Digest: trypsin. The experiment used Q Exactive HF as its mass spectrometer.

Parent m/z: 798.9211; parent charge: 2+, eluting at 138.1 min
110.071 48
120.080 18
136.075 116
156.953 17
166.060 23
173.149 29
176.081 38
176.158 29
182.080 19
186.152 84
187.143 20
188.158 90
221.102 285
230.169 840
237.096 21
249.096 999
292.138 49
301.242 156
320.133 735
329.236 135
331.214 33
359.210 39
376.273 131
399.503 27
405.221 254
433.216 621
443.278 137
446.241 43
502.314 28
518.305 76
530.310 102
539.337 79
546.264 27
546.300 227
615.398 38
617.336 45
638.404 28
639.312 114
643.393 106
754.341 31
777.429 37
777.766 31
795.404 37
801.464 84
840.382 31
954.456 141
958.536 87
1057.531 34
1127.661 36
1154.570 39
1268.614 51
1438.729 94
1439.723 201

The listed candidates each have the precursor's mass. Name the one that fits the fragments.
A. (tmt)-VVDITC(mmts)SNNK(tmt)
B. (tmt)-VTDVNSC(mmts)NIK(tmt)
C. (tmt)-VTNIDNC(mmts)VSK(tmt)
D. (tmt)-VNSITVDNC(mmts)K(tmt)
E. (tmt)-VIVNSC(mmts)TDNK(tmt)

(tmt)-VNSITVDNC(mmts)K(tmt), choice D. Matches among the b and y ions: 4 for A, 3 for B, 3 for C, 11 for D and 3 for E.

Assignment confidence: firm, 99%
Fragment annotation: 230.17: intact tag; 301.24: a1+; 329.24: b1+; 376.27: y1+; 443.28: b2+; 502.31: a3+; 530.31: b3+; 615.40: a4+; 639.31: y3+; 643.39: b4+; 754.34: y4+; 954.46: y6+; 958.54: b7+; 1154.57: y8+; 1268.61: y9+
Probable co-eluting peptide: (tmt)-ESYSVYVYK(tmt), charge 2, m/z 798.44; its peaks: 446.24: b2+; 539.34: y2+; 638.40: y3+; 795.40: b5+; 801.46: y4+; 1057.53: b7+